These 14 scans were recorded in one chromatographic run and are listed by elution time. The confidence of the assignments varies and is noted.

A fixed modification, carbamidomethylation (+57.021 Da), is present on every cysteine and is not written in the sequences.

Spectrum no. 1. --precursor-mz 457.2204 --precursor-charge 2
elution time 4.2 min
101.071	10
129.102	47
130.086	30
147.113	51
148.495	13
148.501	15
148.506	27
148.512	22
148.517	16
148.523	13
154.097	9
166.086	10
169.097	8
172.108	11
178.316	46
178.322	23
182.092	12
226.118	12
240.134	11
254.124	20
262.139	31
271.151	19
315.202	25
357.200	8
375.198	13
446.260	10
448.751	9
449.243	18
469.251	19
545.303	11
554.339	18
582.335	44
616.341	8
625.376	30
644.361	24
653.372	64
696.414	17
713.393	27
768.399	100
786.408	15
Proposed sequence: no reliable match
Seems to contain ions of: NRPTLADK, 2+, precursor 457.76. Ions: y1 147.113, y2 262.139, b2 271.151, y4 446.260, b4 469.251, b5 582.335, y6 644.361, b6 653.372, b7 768.399

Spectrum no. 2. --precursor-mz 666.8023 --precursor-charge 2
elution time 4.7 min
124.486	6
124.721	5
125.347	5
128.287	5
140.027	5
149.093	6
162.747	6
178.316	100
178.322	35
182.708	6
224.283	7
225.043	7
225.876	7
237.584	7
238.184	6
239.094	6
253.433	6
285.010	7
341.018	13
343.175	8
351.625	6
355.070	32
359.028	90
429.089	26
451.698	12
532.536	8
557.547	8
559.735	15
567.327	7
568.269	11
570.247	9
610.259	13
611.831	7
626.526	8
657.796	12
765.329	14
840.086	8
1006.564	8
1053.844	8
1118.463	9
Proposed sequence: LTTDHSQCTNR
Chance of being right: 80%
Close rivals: something else (prob. 20%)
Interpreted peaks:
124.486	6 "unknown"
124.721	5 "unknown"
125.347	5 "unknown"
128.287	5 "unknown"
140.027	5 "unknown"
149.093	6 "unknown"
162.747	6 "unknown"
178.316	100 "unknown"
178.322	35 "unknown"
182.708	6 "unknown"
224.283	7 "unknown"
225.043	7 "unknown"
225.876	7 "unknown"
237.584	7 "unknown"
238.184	6 "unknown"
239.094	6 "unknown"
253.433	6 "unknown"
285.010	7 "unknown"
341.018	13 "unknown"
343.175	8 "unknown"
351.625	6 "unknown"
355.070	32 "unknown"
359.028	90 "unknown"
429.089	26 "unknown"
451.698	12 "y7^2+"
532.536	8 "unknown"
557.547	8 "unknown"
559.735	15 "y9^2+"
567.327	7 "unknown"
568.269	11 "b5"
570.247	9 "unknown"
610.259	13 "y10^2+"
611.831	7 "unknown"
626.526	8 "unknown"
657.796	12 "parent-H2O^2+"
765.329	14 "y6"
840.086	8 "unknown"
1006.564	8 "unknown"
1053.844	8 "unknown"
1118.463	9 "y9"

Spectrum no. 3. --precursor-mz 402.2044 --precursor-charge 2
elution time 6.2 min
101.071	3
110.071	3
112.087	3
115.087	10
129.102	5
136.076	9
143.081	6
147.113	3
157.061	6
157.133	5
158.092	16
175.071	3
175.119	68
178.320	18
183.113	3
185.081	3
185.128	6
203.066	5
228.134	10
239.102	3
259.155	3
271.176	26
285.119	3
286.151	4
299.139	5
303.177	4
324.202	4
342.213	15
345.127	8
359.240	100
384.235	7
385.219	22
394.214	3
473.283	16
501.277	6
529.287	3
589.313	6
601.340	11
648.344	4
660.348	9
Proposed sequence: SDGAGLQR
Chance of being right: 65%
Close rivals: something else (prob. 35%)
Interpreted peaks:
101.071	3 "Imm-Q"
110.071	3 "unknown"
112.087	3 "Imm-R-NH3"
115.087	10 "unknown"
129.102	5 "unknown"
136.076	9 "unknown"
143.081	6 "unknown"
147.113	3 "unknown"
157.061	6 "unknown"
157.133	5 "unknown"
158.092	16 "y1-NH3"
175.071	3 "a2"
175.119	68 "y1"
178.320	18 "unknown"
183.113	3 "unknown"
185.081	3 "unknown"
185.128	6 "unknown"
203.066	5 "b2"
228.134	10 "unknown"
239.102	3 "unknown"
259.155	3 "unknown"
271.176	26 "unknown"
285.119	3 "unknown"
286.151	4 "y2-NH3"
299.139	5 "unknown"
303.177	4 "y2"
324.202	4 "unknown"
342.213	15 "unknown"
345.127	8 "unknown"
359.240	100 "unknown"
384.235	7 "unknown"
385.219	22 "unknown"
394.214	3 "unknown"
473.283	16 "y4"
501.277	6 "unknown"
529.287	3 "unknown"
589.313	6 "unknown"
601.340	11 "y6"
648.344	4 "unknown"
660.348	9 "unknown"

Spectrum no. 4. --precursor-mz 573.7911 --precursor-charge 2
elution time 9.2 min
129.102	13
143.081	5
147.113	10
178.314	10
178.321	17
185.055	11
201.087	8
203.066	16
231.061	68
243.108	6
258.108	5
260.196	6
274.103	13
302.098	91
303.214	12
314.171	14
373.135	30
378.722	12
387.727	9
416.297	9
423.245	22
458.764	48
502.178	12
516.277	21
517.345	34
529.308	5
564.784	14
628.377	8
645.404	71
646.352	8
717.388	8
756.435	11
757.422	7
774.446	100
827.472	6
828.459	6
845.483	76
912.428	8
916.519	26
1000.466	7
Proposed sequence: DDAAGLQISTR
Chance of being right: 70%
Close rivals: something else (prob. 30%)
Interpreted peaks:
129.102	13 "unknown"
143.081	5 "int. AA"
147.113	10 "unknown"
178.314	10 "unknown"
178.321	17 "unknown"
185.055	11 "unknown"
201.087	8 "unknown"
203.066	16 "a2"
231.061	68 "b2"
243.108	6 "unknown"
258.108	5 "int. DAA"
260.196	6 "unknown"
274.103	13 "a3"
302.098	91 "b3"
303.214	12 "unknown"
314.171	14 "unknown"
373.135	30 "b4"
378.722	12 "y7-H2O^2+"
387.727	9 "y7^2+"
416.297	9 "unknown"
423.245	22 "y8^2+"
458.764	48 "y9^2+"
502.178	12 "unknown"
516.277	21 "y10^2+"
517.345	34 "unknown"
529.308	5 "unknown"
564.784	14 "parent-H2O^2+"
628.377	8 "unknown"
645.404	71 "unknown"
646.352	8 "unknown"
717.388	8 "unknown"
756.435	11 "y7-H2O"
757.422	7 "y7-NH3"
774.446	100 "y7"
827.472	6 "y8-H2O"
828.459	6 "y8-NH3"
845.483	76 "y8"
912.428	8 "unknown"
916.519	26 "y9"
1000.466	7 "unknown"

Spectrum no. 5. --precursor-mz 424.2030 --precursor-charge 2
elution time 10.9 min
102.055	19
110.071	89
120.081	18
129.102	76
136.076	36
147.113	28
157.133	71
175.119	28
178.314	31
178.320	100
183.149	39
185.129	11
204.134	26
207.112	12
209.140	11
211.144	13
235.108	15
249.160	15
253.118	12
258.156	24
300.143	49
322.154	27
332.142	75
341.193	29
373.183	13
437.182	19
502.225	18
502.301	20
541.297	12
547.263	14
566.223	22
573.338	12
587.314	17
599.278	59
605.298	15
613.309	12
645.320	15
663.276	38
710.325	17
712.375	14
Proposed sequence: ALPEDM[Oxidation]R
Chance of being right: 85%
Close rivals: something else (prob. 15%)
Mods: oxidation on M6
Formula: C34H58N10O13S
Precursor mass error: +1.1 ppm
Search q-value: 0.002
Interpreted peaks:
102.055	19 "Imm-E"
110.071	89 "unknown"
120.081	18 "unknown"
129.102	76 "unknown"
136.076	36 "unknown"
147.113	28 "unknown"
157.133	71 "a2"
175.119	28 "y1"
178.314	31 "unknown"
178.320	100 "unknown"
183.149	39 "unknown"
185.129	11 "b2"
204.134	26 "unknown"
207.112	12 "unknown"
209.140	11 "unknown"
211.144	13 "unknown"
235.108	15 "unknown"
249.160	15 "unknown"
253.118	12 "unknown"
258.156	24 "y2-CH4SO"
300.143	49 "y5-CH4SO^2+"
322.154	27 "y2"
332.142	75 "y5^2+"
341.193	29 "unknown"
373.183	13 "y3-CH4SO"
437.182	19 "y3"
502.225	18 "y4-CH4SO"
502.301	20 "unknown"
541.297	12 "unknown"
547.263	14 "unknown"
566.223	22 "y4"
573.338	12 "unknown"
587.314	17 "unknown"
599.278	59 "y5-CH4SO"
605.298	15 "unknown"
613.309	12 "unknown"
645.320	15 "unknown"
663.276	38 "y5"
710.325	17 "unknown"
712.375	14 "unknown"

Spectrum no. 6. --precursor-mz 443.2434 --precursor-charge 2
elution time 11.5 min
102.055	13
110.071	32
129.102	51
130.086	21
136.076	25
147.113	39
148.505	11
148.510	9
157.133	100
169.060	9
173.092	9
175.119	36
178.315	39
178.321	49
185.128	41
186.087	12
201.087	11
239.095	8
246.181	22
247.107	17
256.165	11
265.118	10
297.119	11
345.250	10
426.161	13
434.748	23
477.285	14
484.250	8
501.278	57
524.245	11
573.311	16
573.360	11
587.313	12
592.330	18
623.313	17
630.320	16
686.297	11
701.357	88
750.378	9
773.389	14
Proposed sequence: LAAEPGATR
Chance of being right: 40%
Close rivals: AIAEPTQR (prob. 30%); something else (prob. 30%)
More than one peptide fits the precursor and some of the fragments.
Interpreted peaks (top candidate):
102.055	13 "Imm-E"
110.071	32 "unknown"
129.102	51 "unknown"
130.086	21 "unknown"
136.076	25 "unknown"
147.113	39 "unknown"
148.505	11 "unknown"
148.510	9 "unknown"
157.133	100 "a2"
169.060	9 "unknown"
173.092	9 "unknown"
175.119	36 "y1"
178.315	39 "unknown"
178.321	49 "unknown"
185.128	41 "b2"
186.087	12 "unknown"
201.087	11 "unknown"
239.095	8 "unknown"
246.181	22 "unknown"
247.107	17 "unknown"
256.165	11 "b3"
265.118	10 "unknown"
297.119	11 "unknown"
345.250	10 "unknown"
426.161	13 "unknown"
434.748	23 "unknown"
477.285	14 "unknown"
484.250	8 "y5-NH3"
501.278	57 "y5"
524.245	11 "unknown"
573.311	16 "unknown"
573.360	11 "unknown"
587.313	12 "unknown"
592.330	18 "unknown"
623.313	17 "unknown"
630.320	16 "y6"
686.297	11 "unknown"
701.357	88 "y7"
750.378	9 "unknown"
773.389	14 "unknown"

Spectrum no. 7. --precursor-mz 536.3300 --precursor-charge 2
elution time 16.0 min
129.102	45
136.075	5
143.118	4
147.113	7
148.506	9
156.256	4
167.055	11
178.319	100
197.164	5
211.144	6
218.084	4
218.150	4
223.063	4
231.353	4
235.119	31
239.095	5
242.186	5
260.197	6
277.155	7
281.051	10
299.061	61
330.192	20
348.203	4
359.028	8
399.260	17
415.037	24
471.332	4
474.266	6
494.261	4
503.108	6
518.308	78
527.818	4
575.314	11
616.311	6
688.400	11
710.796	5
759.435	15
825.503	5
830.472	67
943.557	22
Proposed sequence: KIAAITPTTR
Chance of being right: 99%
Mods: none
Formula: C47H86N14O14
Precursor mass error: +0.6 ppm
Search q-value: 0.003
Interpreted peaks:
129.102	45 "unknown"
136.075	5 "unknown"
143.118	4 "unknown"
147.113	7 "unknown"
148.506	9 "unknown"
156.256	4 "unknown"
167.055	11 "unknown"
178.319	100 "unknown"
197.164	5 "unknown"
211.144	6 "unknown"
218.084	4 "unknown"
218.150	4 "unknown"
223.063	4 "unknown"
231.353	4 "unknown"
235.119	31 "unknown"
239.095	5 "unknown"
242.186	5 "b2"
260.197	6 "unknown"
277.155	7 "unknown"
281.051	10 "unknown"
299.061	61 "unknown"
330.192	20 "unknown"
348.203	4 "unknown"
359.028	8 "unknown"
399.260	17 "unknown"
415.037	24 "unknown"
471.332	4 "unknown"
474.266	6 "y4"
494.261	4 "unknown"
503.108	6 "unknown"
518.308	78 "unknown"
527.818	4 "parent-NH3^2+"
575.314	11 "y5"
616.311	6 "unknown"
688.400	11 "y6"
710.796	5 "unknown"
759.435	15 "y7"
825.503	5 "unknown"
830.472	67 "y8"
943.557	22 "y9"

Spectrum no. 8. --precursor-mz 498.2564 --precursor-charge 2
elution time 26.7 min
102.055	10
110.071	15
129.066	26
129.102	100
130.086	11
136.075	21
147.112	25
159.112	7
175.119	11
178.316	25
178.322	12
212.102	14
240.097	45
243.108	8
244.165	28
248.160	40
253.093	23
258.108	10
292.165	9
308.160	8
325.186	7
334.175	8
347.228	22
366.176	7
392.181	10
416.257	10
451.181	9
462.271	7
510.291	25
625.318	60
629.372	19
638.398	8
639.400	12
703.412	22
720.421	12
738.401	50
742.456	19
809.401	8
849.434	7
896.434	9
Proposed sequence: EQIDYVTK
Chance of being right: 95%
Mods: none
Formula: C44H70N10O16
Precursor mass error: +1.1 ppm
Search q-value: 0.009
Interpreted peaks:
102.055	10 "a1"
110.071	15 "unknown"
129.066	26 "unknown"
129.102	100 "y1-H2O"
130.086	11 "y1-NH3"
136.075	21 "Imm-Y"
147.112	25 "y1"
159.112	7 "unknown"
175.119	11 "unknown"
178.316	25 "unknown"
178.322	12 "unknown"
212.102	14 "unknown"
240.097	45 "b2-H2O"
243.108	8 "unknown"
244.165	28 "unknown"
248.160	40 "y2"
253.093	23 "unknown"
258.108	10 "b2"
292.165	9 "unknown"
308.160	8 "unknown"
325.186	7 "unknown"
334.175	8 "unknown"
347.228	22 "y3"
366.176	7 "unknown"
392.181	10 "int. IDY"
416.257	10 "unknown"
451.181	9 "unknown"
462.271	7 "unknown"
510.291	25 "y4"
625.318	60 "y5"
629.372	19 "unknown"
638.398	8 "unknown"
639.400	12 "unknown"
703.412	22 "unknown"
720.421	12 "unknown"
738.401	50 "y6"
742.456	19 "unknown"
809.401	8 "unknown"
849.434	7 "y7-NH3"
896.434	9 "unknown"

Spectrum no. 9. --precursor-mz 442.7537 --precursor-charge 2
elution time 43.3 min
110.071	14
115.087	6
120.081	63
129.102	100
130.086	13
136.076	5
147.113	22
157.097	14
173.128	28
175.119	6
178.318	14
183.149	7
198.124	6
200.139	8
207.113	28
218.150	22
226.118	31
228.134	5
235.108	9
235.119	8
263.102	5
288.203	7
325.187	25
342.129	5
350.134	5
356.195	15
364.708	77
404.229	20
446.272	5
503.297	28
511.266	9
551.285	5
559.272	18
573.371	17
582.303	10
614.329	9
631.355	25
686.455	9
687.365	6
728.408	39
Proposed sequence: GVPQVWAK
Chance of being right: 98%
Mods: none
Formula: C42H65N11O10
Precursor mass error: +1.4 ppm
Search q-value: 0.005
Interpreted peaks:
110.071	14 "unknown"
115.087	6 "unknown"
120.081	63 "unknown"
129.102	100 "a2"
130.086	13 "y1-NH3"
136.076	5 "unknown"
147.113	22 "y1"
157.097	14 "b2"
173.128	28 "unknown"
175.119	6 "unknown"
178.318	14 "unknown"
183.149	7 "unknown"
198.124	6 "int. PQ-CO"
200.139	8 "y2-H2O"
207.113	28 "unknown"
218.150	22 "y2"
226.118	31 "int. PQ"
228.134	5 "int. QV"
235.108	9 "unknown"
235.119	8 "unknown"
263.102	5 "unknown"
288.203	7 "unknown"
325.187	25 "int. VPQ"
342.129	5 "unknown"
350.134	5 "unknown"
356.195	15 "y6-NH3^2+"
364.708	77 "y6^2+"
404.229	20 "y3"
446.272	5 "unknown"
503.297	28 "y4"
511.266	9 "int. PQVW"
551.285	5 "unknown"
559.272	18 "unknown"
573.371	17 "unknown"
582.303	10 "int. PQVWA"
614.329	9 "y5-NH3"
631.355	25 "y5"
686.455	9 "unknown"
687.365	6 "unknown"
728.408	39 "y6"

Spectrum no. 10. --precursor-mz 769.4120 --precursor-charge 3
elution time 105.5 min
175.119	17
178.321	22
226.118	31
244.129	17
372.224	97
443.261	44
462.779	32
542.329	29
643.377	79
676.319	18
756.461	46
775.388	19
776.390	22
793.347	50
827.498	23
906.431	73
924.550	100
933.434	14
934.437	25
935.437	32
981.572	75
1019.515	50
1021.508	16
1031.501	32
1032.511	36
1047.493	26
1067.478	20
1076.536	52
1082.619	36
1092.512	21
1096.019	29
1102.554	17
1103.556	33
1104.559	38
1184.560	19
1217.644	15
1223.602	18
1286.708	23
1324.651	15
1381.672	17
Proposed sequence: none found
Seems to contain ions of: KDSQGNYIIGFTGPALTVAPGAK, 3+, precursor 769.08. Ions: b2 244.129, y4 372.224, y5 443.261, y6 542.329, y7 643.377, y8 756.461, b7 793.347, y9 827.498, b8 906.431, y10 924.550, y11 981.572, b9 1019.515, b10 1076.536, y12 1082.619, b11 1223.602, y14 1286.708, b12 1324.651, b13 1381.672

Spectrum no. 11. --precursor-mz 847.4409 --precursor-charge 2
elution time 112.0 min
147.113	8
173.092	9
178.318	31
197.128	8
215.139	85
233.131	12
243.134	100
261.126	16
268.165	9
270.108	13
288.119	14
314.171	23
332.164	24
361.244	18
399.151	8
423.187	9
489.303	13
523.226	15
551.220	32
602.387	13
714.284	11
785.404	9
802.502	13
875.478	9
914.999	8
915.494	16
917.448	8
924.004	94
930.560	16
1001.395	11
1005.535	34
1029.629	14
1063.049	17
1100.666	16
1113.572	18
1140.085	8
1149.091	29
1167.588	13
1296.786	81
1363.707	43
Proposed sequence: unassigned
Seems to contain ions of: LEATDYPSDNHPVAVQSLLQTIK, 3+, precursor 847.11. Ions: y1 147.113, b2 243.134, b3 314.171, y3 361.244, y4 489.303, y5 602.387, y7 802.502, y8 930.560, y9 1029.629, y10 1100.666, y12 1296.786

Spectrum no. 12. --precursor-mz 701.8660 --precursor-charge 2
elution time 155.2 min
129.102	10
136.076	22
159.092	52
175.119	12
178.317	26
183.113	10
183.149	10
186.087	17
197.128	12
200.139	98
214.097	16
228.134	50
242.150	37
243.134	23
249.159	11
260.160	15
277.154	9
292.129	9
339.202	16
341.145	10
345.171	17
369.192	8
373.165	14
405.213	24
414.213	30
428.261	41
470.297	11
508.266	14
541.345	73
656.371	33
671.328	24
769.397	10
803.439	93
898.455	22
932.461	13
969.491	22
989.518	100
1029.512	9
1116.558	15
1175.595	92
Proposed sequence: NIWWFDLPVGR
Chance of being right: 99%
Mods: none
Formula: C69H95N17O15
Precursor mass error: -1.4 ppm
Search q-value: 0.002
Interpreted peaks:
129.102	10 "unknown"
136.076	22 "unknown"
159.092	52 "Imm-W"
175.119	12 "y1"
178.317	26 "unknown"
183.113	10 "unknown"
183.149	10 "unknown"
186.087	17 "unknown"
197.128	12 "int. PV"
200.139	98 "a2"
214.097	16 "unknown"
228.134	50 "b2"
242.150	37 "unknown"
243.134	23 "unknown"
249.159	11 "unknown"
260.160	15 "unknown"
277.154	9 "unknown"
292.129	9 "unknown"
339.202	16 "unknown"
341.145	10 "unknown"
345.171	17 "int. WW-CO"
369.192	8 "unknown"
373.165	14 "int. WW"
405.213	24 "unknown"
414.213	30 "b3"
428.261	41 "y4"
470.297	11 "unknown"
508.266	14 "unknown"
541.345	73 "y5"
656.371	33 "y6"
671.328	24 "unknown"
769.397	10 "unknown"
803.439	93 "y7"
898.455	22 "unknown"
932.461	13 "unknown"
969.491	22 "unknown"
989.518	100 "y8"
1029.512	9 "unknown"
1116.558	15 "unknown"
1175.595	92 "y9"
Another precursor seems to contribute: IYQLPDQQFANLYWFR, 3+, precursor 701.36. Ions: b2 277.154, b3 405.213, y3 508.266, y4 671.328, y6 898.455, y7 969.491, y8 1116.558

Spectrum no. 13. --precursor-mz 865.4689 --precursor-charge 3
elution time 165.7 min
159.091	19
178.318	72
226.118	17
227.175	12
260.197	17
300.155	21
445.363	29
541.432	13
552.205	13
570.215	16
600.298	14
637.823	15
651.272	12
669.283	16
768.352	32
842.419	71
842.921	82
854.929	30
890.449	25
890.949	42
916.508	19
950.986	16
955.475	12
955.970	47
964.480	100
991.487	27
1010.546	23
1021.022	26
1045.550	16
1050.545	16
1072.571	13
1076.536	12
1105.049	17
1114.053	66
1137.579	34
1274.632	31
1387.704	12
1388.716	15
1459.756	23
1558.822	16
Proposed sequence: unassigned

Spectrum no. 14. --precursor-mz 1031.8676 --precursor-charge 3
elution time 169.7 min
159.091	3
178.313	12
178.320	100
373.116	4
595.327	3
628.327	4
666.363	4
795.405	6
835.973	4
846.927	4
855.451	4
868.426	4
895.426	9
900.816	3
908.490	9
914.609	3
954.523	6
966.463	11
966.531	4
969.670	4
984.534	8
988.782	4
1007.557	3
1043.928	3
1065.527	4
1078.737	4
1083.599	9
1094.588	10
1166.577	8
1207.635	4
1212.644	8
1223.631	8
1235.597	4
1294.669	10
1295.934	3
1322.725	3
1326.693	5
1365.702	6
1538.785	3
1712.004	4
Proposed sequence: VLEGTQGIGVVLCETATAAESVIEAFMGLK
Chance of being right: 90%
Mods: only the fixed ones
Formula: C135H225N33O45S2
Precursor mass error: +1.2 ppm
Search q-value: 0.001
Interpreted peaks:
159.091	3 "unknown"
178.313	12 "unknown"
178.320	100 "unknown"
373.116	4 "unknown"
595.327	3 "y5"
628.327	4 "b6"
666.363	4 "y6"
795.405	6 "y7"
835.973	4 "unknown"
846.927	4 "unknown"
855.451	4 "b9"
868.426	4 "unknown"
895.426	9 "unknown"
900.816	3 "unknown"
908.490	9 "y8"
914.609	3 "unknown"
954.523	6 "b10"
966.463	11 "unknown"
966.531	4 "unknown"
969.670	4 "unknown"
984.534	8 "unknown"
988.782	4 "unknown"
1007.557	3 "y9"
1043.928	3 "unknown"
1065.527	4 "unknown"
1078.737	4 "unknown"
1083.599	9 "unknown"
1094.588	10 "y10"
1166.577	8 "unknown"
1207.635	4 "unknown"
1212.644	8 "unknown"
1223.631	8 "y11"
1235.597	4 "unknown"
1294.669	10 "y12"
1295.934	3 "unknown"
1322.725	3 "unknown"
1326.693	5 "b13"
1365.702	6 "y13"
1538.785	3 "b15-H2O"
1712.004	4 "unknown"

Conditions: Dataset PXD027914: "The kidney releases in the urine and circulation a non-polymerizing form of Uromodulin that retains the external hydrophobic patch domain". Experimental condition: organism: Homo sapiens; method: Orbitrap Fusion Lumos, trypsin digest, EThcD. Cleaved with trypsin. Frag. method: HCD.